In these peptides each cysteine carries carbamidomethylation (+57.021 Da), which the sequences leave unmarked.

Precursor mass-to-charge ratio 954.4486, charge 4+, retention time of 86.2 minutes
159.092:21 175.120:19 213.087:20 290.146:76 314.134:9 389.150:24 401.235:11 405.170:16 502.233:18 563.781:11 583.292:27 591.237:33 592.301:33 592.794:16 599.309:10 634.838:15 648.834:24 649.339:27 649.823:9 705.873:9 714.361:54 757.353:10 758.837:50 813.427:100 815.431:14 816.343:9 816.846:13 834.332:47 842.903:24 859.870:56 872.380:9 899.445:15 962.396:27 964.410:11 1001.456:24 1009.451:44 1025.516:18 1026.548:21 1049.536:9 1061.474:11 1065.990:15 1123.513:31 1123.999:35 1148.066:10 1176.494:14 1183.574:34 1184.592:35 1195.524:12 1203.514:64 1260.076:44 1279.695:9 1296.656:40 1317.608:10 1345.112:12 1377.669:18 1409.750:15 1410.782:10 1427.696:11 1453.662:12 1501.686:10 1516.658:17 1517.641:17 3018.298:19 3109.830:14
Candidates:
1) IMRPTDVPDTGLLCDLLWSDPDKDVQGWGEN[Deamidated]DR (very high)
Modified residues: deamidation on N31 | Calculated monoisotopic mass: 3813.7614 Da | Error: +1.0 ppm | Bond coverage: 22 of 32 | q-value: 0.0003 | From protein: Serine/threonine-protein phosphatase PP1-beta catalytic subunit (Ppp1cb, P62141) | Location: 188-220 | Taxon: Mus musculus | Observed mass: 3813.765 Da
Annotation:
813.427 b7
290.146 y2
1203.514 y20++
859.870 y15++
714.361 b6
758.837 y13++
834.332 y7
1260.076 y21++
1009.451 y17++
1296.656 b12
1183.574 b11
591.237 y5
592.301 b11++
1123.513 y19++
962.396 y8
649.339 b12++ M+1
583.292 b11-H2O++
1001.456 y26+++
842.903 b15++
648.834 b12++
389.150 int. LCD
159.092 immonium W
213.087 int. PD
175.120 y1
1025.516 b9
1377.669 b24++
502.233 int. LLCD
1516.658 y13
405.170 y3
899.445 b16++
1065.990 y18++
1409.750 b13
1176.494 y10
816.846 y14++ M+1
1345.112 y23++
401.235 b3
1061.474 y9
563.781 b10++
1501.686 y26++
816.343 y14++
314.134 int. PTD

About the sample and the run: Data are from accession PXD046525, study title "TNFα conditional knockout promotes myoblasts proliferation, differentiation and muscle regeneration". Material from Mus musculus was analysed. Recorded for this sample: material: primary myoblasts; genotype: floxed control (Tnf flox); time: 2 days differentiation; extract: nuclear protein fraction. The digest was prepared with trypsin. Tandem mass spectra were obtained on Orbitrap Exploris 480 by means of HCD fragmentation.